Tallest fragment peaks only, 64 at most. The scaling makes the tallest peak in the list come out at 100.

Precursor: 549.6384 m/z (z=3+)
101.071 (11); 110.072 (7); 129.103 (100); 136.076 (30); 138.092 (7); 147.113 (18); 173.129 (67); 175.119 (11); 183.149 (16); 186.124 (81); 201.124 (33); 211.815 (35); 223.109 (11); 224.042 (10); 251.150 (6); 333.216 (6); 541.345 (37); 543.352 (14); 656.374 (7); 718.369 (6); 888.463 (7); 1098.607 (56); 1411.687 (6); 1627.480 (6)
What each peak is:
y1 +K: 147.113
y3++ +VV: 173.129
y6 +DEE: 718.369
y8 +GI: 888.463
y10 +PI: 1098.607
b2 +IS: 201.124
y1-H2O: 129.103
Y immonium: 136.076
Sequences that fit:
* ISYGKPIGIDEEVVK, probability 0.90
Cleavages seen: 6 of 14
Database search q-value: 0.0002
Organism: Bacillus subtilis

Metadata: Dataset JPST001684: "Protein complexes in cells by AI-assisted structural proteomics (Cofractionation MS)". Organism of origin: Bacillus subtilis subsp. subtilis str. 168. Conditions of this sample: strain: 168. Digestion enzyme: trypsin. The experiment used Q Exactive as its mass spectrometer.